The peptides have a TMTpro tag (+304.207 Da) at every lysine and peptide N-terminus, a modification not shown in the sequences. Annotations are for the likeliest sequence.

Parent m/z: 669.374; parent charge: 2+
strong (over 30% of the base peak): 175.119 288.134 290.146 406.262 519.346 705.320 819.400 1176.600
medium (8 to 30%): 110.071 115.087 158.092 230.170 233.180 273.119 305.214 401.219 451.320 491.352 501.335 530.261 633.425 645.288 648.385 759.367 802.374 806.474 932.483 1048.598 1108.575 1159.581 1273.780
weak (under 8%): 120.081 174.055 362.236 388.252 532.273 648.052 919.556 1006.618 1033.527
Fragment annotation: 175.119: y1 +R, 290.146: y2 +D, 532.273: y4 +LE, 819.400: y6 +PW[+3.9949], 932.483: y7 +I, 406.262: b1 +T, 519.346: b2 +I, 806.474: b4 +PW[+3.9949], 919.556: b5 +L, 1048.598: b6 +E, 158.092: y1-NH3, 273.119: y2-NH3, 705.320: y5-NH3, 802.374: y6-NH3, 501.335: b2-H2O, 491.352: a2, 288.134: internal PW[+3.9949], 401.219: internal IPW[+3.9949], 530.261: internal PW[+3.9949]LE, 645.288: internal PW[+3.9949]LED, 305.214: intact tag
Interpretation: TIPW[+3.9949]LEDR (prob. 90%)
Modifications: oxidation to kynurenine on W4
Formula: C54[13C]7H97N13[15N]2O18

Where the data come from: The sample under study is from Mus musculus. The sample: strain: C57BL/6J; genotype: wild type; mixed in run: ages 6, 15, 24 and 30 months. The protein sample was treated with trypsin for digestion. Data were collected on Orbitrap Fusion Lumos.